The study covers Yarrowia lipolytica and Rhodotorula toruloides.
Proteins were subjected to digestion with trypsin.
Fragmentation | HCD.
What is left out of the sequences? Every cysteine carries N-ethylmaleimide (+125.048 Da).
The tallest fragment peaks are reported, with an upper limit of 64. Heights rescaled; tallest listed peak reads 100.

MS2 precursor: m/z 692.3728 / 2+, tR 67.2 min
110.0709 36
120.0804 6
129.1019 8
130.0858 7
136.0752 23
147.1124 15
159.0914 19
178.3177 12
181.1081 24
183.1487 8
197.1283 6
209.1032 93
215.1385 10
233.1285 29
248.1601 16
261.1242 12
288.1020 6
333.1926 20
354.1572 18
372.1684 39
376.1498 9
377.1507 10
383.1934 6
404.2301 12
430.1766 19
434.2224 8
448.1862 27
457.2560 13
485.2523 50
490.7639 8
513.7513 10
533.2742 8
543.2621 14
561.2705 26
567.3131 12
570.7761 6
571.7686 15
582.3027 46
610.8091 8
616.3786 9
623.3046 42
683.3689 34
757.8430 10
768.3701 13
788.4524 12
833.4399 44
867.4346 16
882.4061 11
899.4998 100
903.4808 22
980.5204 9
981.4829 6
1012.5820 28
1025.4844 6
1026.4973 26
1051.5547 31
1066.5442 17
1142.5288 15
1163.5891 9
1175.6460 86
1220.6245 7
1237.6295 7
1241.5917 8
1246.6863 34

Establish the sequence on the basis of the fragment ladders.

The precursor ion at m/z 692.3728 carries charge 2+, so its neutral mass is 1382.731 Da.

y series, read from the C-terminus, beginning at water plus a proton (19.018):
y1 147.1124: +128.0946 = K
y2 333.1926: +186.0802 = W
y3 404.2301: +71.0375 = A
y5 616.3786: +212.1485 = a gap that fits L/I + V (order open)
y(n) 899.4998: +283.1212 = a gap that fits P + W (order open)
y(n) 1012.5820: +113.0822 = L/I
y(n) 1175.6460: +163.0640 = Y
y(n) 1246.6863: +71.0403 = A
From the last y ion up to MH+: 137.05 = H

With a proton (1.007) as the starting point, the b ladder from the N-terminus reads:
b2 209.1032: +208.0959 = a gap that fits A + H (order open)
b3 372.1684: +163.0652 = Y
b4 485.2523: +113.0839 = L/I
b5 582.3027: +97.0504 = P
b(n) 768.3701: +186.0674 = a gap that fits W, or A + D, or E + G (order open)
b(n) 867.4346: +99.0645 = V
b(n) 980.5204: +113.0858 = L/I
b(n) 1051.5547: +71.0343 = A
b(n) 1237.6295: +186.0748 = W
Last b ion to MH+ minus water: 128.10 = K

What the steps support is HAYLP[186.0674]VLAWK; they leave the rest open. Any L could be I.

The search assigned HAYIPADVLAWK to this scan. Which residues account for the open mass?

AD accounts for the 186.0674 gap (calc. 186.064).
Calculated mass 1382.735 Da; observed 1382.731 Da.

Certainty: 0.99
Peak annotations: {"110.0709": "immonium H", "129.1019": "y1-H2O", "130.0858": "y1-NH3", "136.0752": "immonium Y", "147.1124": "y1", "159.0914": "immonium W", "181.1081": "a2", "209.1032": "b2", "333.1926": "y2", "354.1572": "b3-H2O", "372.1684": "b3", "383.1934": "PADV internal", "404.2301": "y3", "434.2224": "b8++", "457.2560": "a4", "485.2523": "b4", "490.7639": "b9++", "567.3131": "PADVLA internal", "582.3027": "b5", "616.3786": "y5", "683.3689": "parent-H2O++", "768.3701": "b7", "867.4346": "b8", "899.4998": "y8", "980.5204": "b9", "1012.5820": "y9", "1051.5547": "b10", "1175.6460": "y10", "1237.6295": "b11", "1246.6863": "y11"}